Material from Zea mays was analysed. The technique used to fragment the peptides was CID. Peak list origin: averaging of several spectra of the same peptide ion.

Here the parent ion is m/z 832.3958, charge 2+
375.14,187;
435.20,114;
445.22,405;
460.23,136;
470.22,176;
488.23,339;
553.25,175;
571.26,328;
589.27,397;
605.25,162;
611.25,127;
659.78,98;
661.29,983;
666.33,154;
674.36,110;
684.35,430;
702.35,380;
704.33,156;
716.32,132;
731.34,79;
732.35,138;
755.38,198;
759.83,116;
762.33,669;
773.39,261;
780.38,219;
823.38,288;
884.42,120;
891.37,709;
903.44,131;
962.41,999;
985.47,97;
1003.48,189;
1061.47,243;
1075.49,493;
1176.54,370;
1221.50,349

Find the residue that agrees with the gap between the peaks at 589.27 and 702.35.
Difference 113.08, in line with leucine or isoleucine (L/I) (residue mass 113.08).

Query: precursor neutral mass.
Take the m/z, subtract 1.00728, multiply what remains by 2, and you get 1662.777 Da.

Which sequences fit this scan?
TTGDLTLAETPEC(cam)QK
ID confidence: 99%
Other candidates: none

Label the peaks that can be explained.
[(435.20, "y3"), (661.29, "y5"), (762.33, "y6"), (891.37, "y7"), (962.41, "y8"), (1075.49, "y9"), (1176.54, "y10"), (731.34, "y13 2+"), (375.14, "b4"), (488.23, "b5"), (589.27, "b6"), (702.35, "b7"), (773.39, "b8"), (1003.48, "b10"), (470.22, "b5-H2O"), (571.26, "b6-H2O"), (684.35, "b7-H2O"), (755.38, "b8-H2O"), (884.42, "b9-H2O"), (985.47, "b10-H2O"), (460.23, "a5"), (674.36, "a7"), (823.38, "parent-H2O 2+")]

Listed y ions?
y3, y5, y6, y7, y8, y9, y10 and y13.

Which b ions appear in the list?
b4, b5, b6, b7, b8 and b10.